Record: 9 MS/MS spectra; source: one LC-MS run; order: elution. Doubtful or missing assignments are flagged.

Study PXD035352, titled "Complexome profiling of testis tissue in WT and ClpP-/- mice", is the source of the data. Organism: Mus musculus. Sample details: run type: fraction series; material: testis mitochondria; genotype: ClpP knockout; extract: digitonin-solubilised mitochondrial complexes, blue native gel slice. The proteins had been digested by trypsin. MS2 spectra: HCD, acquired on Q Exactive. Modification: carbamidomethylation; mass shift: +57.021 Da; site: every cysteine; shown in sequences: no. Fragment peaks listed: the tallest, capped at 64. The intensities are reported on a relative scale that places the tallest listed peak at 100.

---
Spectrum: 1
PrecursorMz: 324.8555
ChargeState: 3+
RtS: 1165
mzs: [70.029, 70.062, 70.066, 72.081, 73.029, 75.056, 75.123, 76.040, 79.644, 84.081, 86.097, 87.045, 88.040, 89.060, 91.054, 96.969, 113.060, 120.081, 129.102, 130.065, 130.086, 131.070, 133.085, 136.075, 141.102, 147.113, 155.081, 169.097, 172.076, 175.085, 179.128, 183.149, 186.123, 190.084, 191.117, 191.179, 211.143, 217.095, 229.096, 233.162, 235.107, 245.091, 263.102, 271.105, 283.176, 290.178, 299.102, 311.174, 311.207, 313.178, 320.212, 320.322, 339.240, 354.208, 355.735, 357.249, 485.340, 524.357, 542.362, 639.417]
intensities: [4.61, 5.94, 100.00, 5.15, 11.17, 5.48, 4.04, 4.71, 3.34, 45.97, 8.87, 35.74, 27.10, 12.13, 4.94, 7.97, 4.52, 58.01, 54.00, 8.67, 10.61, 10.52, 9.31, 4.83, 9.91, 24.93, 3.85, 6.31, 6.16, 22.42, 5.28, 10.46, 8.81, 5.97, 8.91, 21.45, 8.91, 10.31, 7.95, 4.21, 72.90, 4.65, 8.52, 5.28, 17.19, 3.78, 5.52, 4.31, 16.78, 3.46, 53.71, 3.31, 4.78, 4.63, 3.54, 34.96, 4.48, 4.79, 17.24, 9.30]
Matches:
#1 DFAPGKPLK, probability 99%
Source protein: Aconitate hydratase, mitochondrial (Aco2, Q99KI0)
Assigned peaks: 70.066 immonium P | 235.107 a2 | 120.081 immonium F | 129.102 y1-H2O | 320.212 y6++ | 84.081 immonium K-NH3 | 357.249 y3 | 88.040 a1 | 147.113 y1 | 542.362 y5 | 283.176 internal PGK | 130.086 y1-NH3 | 183.149 internal PL-CO | 141.102 internal AP-CO | 639.417 y6 | 211.143 internal PL | 86.097 immonium L/I | 186.123 internal GK | 263.102 b2 | 169.097 internal AP | 179.128 y3++ | 339.240 y3-H2O | 245.091 b2-H2O | 485.340 y4 | 155.081 internal PG

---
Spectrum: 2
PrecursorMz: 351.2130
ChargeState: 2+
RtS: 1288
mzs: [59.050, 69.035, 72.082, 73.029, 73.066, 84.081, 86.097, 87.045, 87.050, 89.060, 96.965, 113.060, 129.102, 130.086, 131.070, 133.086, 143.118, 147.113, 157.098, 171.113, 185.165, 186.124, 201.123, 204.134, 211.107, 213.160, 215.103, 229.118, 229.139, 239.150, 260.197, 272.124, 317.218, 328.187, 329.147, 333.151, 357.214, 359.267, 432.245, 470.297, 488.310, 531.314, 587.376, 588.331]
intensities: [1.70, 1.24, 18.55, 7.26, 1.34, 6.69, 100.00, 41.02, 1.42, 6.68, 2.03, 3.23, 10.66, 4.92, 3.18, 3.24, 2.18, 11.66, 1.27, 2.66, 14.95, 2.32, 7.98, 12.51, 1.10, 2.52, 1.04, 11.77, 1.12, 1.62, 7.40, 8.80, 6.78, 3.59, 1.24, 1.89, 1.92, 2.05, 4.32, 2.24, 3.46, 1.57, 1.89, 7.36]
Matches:
#1 LGVDIGK, probability 99%
Source protein: ADP/ATP translocase 4 (Slc25a31, Q3V132)
Assigned peaks: 86.097 immonium L/I | 72.082 immonium V | 204.134 y2 | 229.118 internal DI | 147.113 y1 | 129.102 y1-H2O | 272.124 internal GVD | 201.123 internal DI-CO | 588.331 y6 | 317.218 y3 | 84.081 immonium K-NH3 | 130.086 y1-NH3 | 432.245 y4 | 328.187 internal VDI | 171.113 b2 | 186.124 y2-H2O | 143.118 a2 | 531.314 y5 | 157.098 internal GV | 215.103 internal VD

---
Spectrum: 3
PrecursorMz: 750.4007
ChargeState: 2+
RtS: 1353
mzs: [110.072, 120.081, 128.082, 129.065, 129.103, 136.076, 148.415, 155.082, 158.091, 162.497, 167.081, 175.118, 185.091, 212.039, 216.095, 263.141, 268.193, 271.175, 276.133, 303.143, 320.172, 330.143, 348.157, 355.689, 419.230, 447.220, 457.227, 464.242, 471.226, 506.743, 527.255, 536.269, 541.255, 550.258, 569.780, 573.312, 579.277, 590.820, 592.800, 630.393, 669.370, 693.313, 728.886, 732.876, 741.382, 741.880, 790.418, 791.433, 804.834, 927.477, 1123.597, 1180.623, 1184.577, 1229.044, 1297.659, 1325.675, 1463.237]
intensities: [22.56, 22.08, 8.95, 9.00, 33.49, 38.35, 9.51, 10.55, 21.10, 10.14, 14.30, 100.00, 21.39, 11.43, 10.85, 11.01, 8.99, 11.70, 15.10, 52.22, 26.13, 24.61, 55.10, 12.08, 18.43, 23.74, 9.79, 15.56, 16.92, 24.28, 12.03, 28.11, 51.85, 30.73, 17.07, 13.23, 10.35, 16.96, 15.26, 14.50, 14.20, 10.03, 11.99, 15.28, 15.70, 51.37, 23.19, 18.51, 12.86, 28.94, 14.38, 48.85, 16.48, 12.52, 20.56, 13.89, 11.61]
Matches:
#1 YRGPVHCAASILR, probability 99%
Source protein: Solute carrier family 25 member 45 (Slc25a45, Q8CFJ7)
Assigned peaks: 175.118 y1 | 303.143 b2-NH3 | 541.255 b10-H2O++ | 741.880 precursor-NH3++ | 1180.623 y11 | 136.076 immonium Y | 550.258 b10++ | 927.477 y8 | 320.172 b2 | 506.743 b9++ | 790.418 y7 | 110.072 immonium H | 158.091 y1-NH3 | 590.820 y11++ | 471.226 b8++ | 464.242 y8++ | 630.393 y6 | 1123.597 y10 | 1325.675 b12 | 573.312 b5 | 355.689 b6++ | 271.175 y2-NH3 | 155.082 internal GP

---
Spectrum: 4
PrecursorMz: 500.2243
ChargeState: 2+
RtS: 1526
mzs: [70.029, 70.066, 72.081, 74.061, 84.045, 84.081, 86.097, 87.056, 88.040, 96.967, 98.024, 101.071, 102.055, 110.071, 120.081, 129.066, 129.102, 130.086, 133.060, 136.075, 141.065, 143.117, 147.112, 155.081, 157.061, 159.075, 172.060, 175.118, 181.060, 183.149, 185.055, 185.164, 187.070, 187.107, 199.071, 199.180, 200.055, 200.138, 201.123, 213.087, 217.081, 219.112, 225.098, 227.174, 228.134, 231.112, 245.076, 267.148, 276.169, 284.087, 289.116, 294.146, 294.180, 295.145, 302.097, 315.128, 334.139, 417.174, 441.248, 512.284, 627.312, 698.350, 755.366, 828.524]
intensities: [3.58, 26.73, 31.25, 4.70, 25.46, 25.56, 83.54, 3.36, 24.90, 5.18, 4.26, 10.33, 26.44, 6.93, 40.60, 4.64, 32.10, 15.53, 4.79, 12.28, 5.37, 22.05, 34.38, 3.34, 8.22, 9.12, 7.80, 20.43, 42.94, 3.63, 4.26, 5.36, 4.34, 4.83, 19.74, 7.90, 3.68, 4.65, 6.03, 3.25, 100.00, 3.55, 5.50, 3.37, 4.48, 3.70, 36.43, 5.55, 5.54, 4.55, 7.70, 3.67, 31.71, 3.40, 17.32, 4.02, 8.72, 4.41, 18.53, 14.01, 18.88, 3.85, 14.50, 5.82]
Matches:
#1 DEGEFFQK, probability 60%
#2 DEGEFQFK, probability 20%
#3 another sequence or form, probability 20%
The peaks leave doubt about the order of one residue pair.
Assigned peaks for the leading candidate: 217.081 a2 | 120.081 immonium F | 245.076 b2 | 147.112 y1 | 129.102 y1-H2O | 102.055 immonium E | 84.081 immonium K-NH3 | 84.045 immonium E-H2O | 88.040 a1 | 302.097 b3 | 130.086 y1-NH3 | 755.366 y6 | 101.071 immonium Q | 334.139 internal GEF | 284.087 b3-H2O | 698.350 y5

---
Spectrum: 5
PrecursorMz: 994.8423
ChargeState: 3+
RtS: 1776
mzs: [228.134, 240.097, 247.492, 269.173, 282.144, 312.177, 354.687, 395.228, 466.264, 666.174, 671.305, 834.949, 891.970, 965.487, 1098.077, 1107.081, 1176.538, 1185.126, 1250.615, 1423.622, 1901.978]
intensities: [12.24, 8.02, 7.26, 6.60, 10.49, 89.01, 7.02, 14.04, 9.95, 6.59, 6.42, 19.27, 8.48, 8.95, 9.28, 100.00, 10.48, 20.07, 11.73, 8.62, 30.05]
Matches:
#1 LNEQEGVPSVFNPPPARPLQVNTADHR, probability 90%
Source protein: FAS-associated factor 2 (Faf2, Q3TDN2)
Assigned peaks: 1107.081 y20++ | 312.177 y2 | 1185.126 y22++ | 834.949 y15++ | 228.134 b2 | 1098.077 y20-H2O++ | 965.487 b18++ | 891.970 y16++ | 671.305 b6

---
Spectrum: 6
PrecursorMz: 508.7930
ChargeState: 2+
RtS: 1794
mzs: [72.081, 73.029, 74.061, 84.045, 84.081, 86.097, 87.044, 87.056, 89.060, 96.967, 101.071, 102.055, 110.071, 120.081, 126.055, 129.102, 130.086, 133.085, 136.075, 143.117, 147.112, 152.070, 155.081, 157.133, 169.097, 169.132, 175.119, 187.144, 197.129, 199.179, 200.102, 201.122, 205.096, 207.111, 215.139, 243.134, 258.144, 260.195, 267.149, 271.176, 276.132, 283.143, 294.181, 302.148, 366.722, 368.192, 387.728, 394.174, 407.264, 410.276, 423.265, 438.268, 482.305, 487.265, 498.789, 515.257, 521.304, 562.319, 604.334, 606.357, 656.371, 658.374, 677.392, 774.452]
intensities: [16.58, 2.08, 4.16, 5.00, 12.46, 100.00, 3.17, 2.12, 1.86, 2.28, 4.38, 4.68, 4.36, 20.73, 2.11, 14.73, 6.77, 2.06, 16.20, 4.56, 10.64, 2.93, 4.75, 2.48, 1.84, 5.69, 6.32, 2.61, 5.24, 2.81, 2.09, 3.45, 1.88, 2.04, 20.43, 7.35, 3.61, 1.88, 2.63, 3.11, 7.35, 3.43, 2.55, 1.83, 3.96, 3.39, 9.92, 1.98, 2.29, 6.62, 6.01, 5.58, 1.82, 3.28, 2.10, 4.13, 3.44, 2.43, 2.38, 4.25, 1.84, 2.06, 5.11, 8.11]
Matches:
#1 IEPGVNFLK, probability 99%
Source protein: Vesicular integral-membrane protein VIP36 (Lman2, Q9DBH5)
Assigned peaks: 86.097 immonium L/I | 120.081 immonium F | 215.139 a2 | 72.081 immonium V | 129.102 y1-H2O | 84.081 immonium K-NH3 | 147.112 y1 | 387.728 y7++ | 774.452 y7 | 243.134 b2 | 130.086 y1-NH3 | 677.392 y6 | 84.045 immonium E-H2O | 155.081 internal PG | 102.055 immonium E | 515.257 internal PGVNF | 521.304 y4 | 368.192 internal PGVN | 407.264 y3 | 87.056 immonium N | 260.195 y2

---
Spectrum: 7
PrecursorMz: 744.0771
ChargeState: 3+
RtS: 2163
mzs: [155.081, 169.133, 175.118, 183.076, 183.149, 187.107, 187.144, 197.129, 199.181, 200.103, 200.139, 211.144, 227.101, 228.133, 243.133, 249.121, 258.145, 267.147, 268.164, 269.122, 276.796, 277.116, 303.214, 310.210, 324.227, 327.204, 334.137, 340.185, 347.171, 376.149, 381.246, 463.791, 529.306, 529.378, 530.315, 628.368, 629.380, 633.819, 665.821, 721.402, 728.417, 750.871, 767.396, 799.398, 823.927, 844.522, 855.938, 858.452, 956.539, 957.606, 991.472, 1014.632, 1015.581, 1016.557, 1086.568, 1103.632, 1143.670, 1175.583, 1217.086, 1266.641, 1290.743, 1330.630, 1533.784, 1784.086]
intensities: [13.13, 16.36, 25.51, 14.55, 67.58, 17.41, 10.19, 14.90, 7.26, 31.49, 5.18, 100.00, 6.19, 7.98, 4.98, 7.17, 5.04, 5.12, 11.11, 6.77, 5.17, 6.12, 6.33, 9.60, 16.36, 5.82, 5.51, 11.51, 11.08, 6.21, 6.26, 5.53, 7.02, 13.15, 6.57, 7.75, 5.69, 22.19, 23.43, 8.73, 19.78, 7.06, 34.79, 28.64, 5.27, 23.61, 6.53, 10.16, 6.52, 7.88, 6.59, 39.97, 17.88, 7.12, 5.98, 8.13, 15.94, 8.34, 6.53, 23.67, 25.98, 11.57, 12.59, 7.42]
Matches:
#1 IPVPILPGLPM[Oxidation]NNHGNYIVR, probability 90%
Source protein: Electron transfer flavoprotein-ubiquinone oxidoreductase, mitochondrial (Etfdh, Q921G7)
Assigned peaks: 211.144 b2 | 183.149 a2 | 767.396 y14-CH4SO++ | 799.398 y14++ | 175.118 y1 | 665.821 y11++ | 633.819 y11-CH4SO++ | 324.227 internal PIL | 1533.784 y14-CH4SO | 1330.630 y11 | 268.164 internal LPG | 858.452 y7 | 310.210 b3 | 721.402 y6 | 750.871 y13++ | 855.938 y15++

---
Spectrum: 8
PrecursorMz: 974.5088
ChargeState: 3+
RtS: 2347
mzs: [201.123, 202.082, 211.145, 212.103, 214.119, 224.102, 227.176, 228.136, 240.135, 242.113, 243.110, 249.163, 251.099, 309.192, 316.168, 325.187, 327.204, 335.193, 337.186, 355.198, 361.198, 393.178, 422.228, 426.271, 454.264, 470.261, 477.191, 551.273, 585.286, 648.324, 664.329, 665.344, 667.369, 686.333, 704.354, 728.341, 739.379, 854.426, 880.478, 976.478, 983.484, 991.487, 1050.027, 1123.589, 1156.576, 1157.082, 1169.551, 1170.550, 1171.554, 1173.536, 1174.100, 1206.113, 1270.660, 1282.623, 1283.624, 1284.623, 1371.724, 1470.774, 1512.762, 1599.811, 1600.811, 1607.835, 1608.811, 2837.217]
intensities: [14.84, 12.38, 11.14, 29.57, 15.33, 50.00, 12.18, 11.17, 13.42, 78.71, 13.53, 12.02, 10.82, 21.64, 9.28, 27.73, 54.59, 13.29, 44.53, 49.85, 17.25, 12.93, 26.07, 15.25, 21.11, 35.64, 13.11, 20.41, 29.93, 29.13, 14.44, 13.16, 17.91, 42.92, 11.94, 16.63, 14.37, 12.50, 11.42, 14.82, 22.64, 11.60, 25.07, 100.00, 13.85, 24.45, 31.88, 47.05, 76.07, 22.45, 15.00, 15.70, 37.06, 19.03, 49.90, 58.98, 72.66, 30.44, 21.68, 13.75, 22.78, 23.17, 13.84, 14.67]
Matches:
#1 GVPGSIVNVSSM[Oxidation]VAHVTFPNLITYSSTK, probability 90%
Source protein: Carbonyl reductase [NADPH] 2 (Cbr2, P08074)
Assigned peaks: 1123.589 y10 | 242.113 internal PGS | 1371.724 y12 | 327.204 internal IVN | 224.102 internal PGS-H2O | 355.198 internal PGSI | 686.333 y6 | 1270.660 y11 | 1470.774 y13 | 585.286 y5 | 325.187 internal PNL | 422.228 y4 | 1050.027 y19++ | 1157.082 y21++ isotope | 1607.835 y14 | 454.264 internal PGSIV | 1206.113 y22++ | 426.271 internal IVNV | 1156.576 y21++ | 335.193 y3 | 880.478 y16-H2O++

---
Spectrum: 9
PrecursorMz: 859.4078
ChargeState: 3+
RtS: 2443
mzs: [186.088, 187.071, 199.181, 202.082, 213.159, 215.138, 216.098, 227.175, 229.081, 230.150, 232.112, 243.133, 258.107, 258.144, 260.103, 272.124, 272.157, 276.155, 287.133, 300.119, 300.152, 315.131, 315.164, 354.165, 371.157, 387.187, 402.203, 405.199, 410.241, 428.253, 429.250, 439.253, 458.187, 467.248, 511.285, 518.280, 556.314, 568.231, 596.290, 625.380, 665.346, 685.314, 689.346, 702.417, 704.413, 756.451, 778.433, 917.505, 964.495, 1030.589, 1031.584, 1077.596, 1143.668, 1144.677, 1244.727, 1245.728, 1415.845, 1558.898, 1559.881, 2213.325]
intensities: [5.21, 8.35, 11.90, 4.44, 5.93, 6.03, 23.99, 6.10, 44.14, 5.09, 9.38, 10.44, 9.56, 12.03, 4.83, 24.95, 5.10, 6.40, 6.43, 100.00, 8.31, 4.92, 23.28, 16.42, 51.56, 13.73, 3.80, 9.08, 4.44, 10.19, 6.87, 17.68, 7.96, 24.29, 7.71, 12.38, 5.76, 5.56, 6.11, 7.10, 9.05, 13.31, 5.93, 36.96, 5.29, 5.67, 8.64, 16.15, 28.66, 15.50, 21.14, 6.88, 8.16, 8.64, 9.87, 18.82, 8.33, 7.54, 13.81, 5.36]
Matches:
#1 [Gln->pyro-Glu]-QELIECVANSDEQLGELFLEEK, probability 90%
Source protein: Elongation factor G, mitochondrial (Gfm1, Q8K0D5)
Assigned peaks: 964.495 y8 | 467.248 b4 | 439.253 a4 | 354.165 b3 | 387.187 y3-H2O | 518.280 y4 | 258.144 y2-H2O | 405.199 y3 | 665.346 y5 | 778.433 y6 | 276.155 y2 | 596.290 b5